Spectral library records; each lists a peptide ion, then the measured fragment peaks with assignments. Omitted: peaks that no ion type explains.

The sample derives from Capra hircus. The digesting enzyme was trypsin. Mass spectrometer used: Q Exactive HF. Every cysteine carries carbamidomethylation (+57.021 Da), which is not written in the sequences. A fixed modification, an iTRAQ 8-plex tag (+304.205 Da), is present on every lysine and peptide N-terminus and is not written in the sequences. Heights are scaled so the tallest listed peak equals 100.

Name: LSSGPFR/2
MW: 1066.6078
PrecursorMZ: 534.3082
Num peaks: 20
112.087 20 R-NH3 immonium
158.092 28 y1-NH3
175.119 100 y1
302.149 8 internal GPF
305.163 10 y2-NH3
390.300 7 a1
402.214 41 y3-NH3
418.293 46 b1
419.241 7 y3
459.237 25 y4-NH3
476.262 19 y4
487.315 11 b2-H2O
505.322 10 b2
546.270 13 y5-NH3
563.291 25 y5
592.357 10 b3
631.365 11 b4-H2O
633.301 11 y6-NH3
649.381 33 b4
650.327 52 y6
Estimated confidence: probable

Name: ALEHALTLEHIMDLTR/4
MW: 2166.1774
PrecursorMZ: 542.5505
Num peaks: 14
102.055 5 E immonium
110.071 100 H immonium
175.119 8 y1
209.103 5 internal HA
376.247 17 b1
378.218 18 b4²⁺
389.253 11 y3
413.738 8 b5²⁺
489.330 9 b2
511.797 13 b7-H2O²⁺
577.341 5 b8²⁺
618.373 20 b3
635.318 18 y5
748.403 14 y6
Estimated confidence: confident

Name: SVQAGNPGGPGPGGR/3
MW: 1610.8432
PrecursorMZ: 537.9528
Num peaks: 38
101.071 53 Q immonium
112.087 8 R-NH3 immonium
127.087 37 internal PG-CO
129.066 10 internal AG
155.081 47 internal PG
158.094 7 y1-NH3
172.072 8 internal GN
175.120 23 y1
193.612 6 y4²⁺
212.102 37 internal NP
228.134 7 internal VQ
243.109 6 internal AGN
252.133 6 internal PGP
269.124 13 internal GNP
270.649 24 y6²⁺
364.248 7 a1
369.191 20 y4-NH3
376.194 16 y9²⁺
386.215 34 y4
392.241 100 b1
426.210 14 y5-NH3
443.237 36 y5
463.313 30 a2
473.296 27 b2-H2O
491.307 71 b2
540.287 61 y6
580.289 11 y7-NH3
591.374 13 a3
597.314 64 y7
619.369 69 b3
654.333 92 y8
662.412 8 a4
690.402 21 b4
730.398 8 b5-NH3
734.355 12 y9-NH3
747.431 28 b5
751.388 90 y9
861.465 22 b6
Estimated confidence: confident

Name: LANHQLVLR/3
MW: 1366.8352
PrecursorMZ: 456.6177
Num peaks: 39
101.071 9 Q immonium
110.071 100 H immonium
112.087 3 R-NH3 immonium
158.093 8 y1-NH3
175.119 30 y1
185.164 7 internal LV-CO
213.160 6 internal LV
214.156 3 internal QL-CO
224.115 1 internal NH-CO
242.150 5 internal QL
252.109 2 internal NH
266.125 3 internal HQ
271.176 12 y2-NH3
288.203 7 y2
323.147 2 internal ANH
341.218 4 internal QLV
362.206 3 b4-NH3²⁺
370.242 2 y3-NH3
370.719 9 b4²⁺
383.240 1 y6²⁺
387.272 10 y3
390.299 4 a1
418.292 27 b1
426.235 4 b5-NH3²⁺
434.749 4 b5²⁺
461.335 2 a2
482.777 1 b6-NH3²⁺
489.329 13 b2
500.355 26 y4
575.379 3 a3
603.373 22 b3
611.387 10 y5-NH3
628.413 20 y5
723.406 3 b4-NH3
765.478 5 y6
879.516 1 y7
933.509 1 y8-NH3
950.561 1 y8
1063.629 1 b7-NH3
Estimated confidence: confident

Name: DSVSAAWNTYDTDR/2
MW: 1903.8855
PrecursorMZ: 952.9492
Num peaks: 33
112.087 9 R-NH3 immonium
136.076 11 Y immonium
158.093 15 y1-NH3
159.091 22 W immonium
175.119 100 y1
216.097 6 internal NT
217.082 8 internal DT
273.121 9 y2-NH3
290.147 11 y2
301.130 4 internal WN
374.168 4 y3-NH3
391.194 68 y3
420.236 92 b1
479.273 14 a2
489.258 11 b2-H2O
506.220 8 y4
507.272 38 b2
578.343 14 a3
606.334 18 b3
669.289 6 y5
675.356 9 b4-H2O
693.369 12 b4
746.394 8 b5-H2O
764.400 15 b5
770.330 6 y6
835.445 26 b6
867.334 5 y7-NH3
884.380 8 y7
1070.443 5 y8
1141.504 6 y9
1299.572 7 y11
1468.653 4 y13-NH3
1485.668 7 y13
Estimated confidence: confident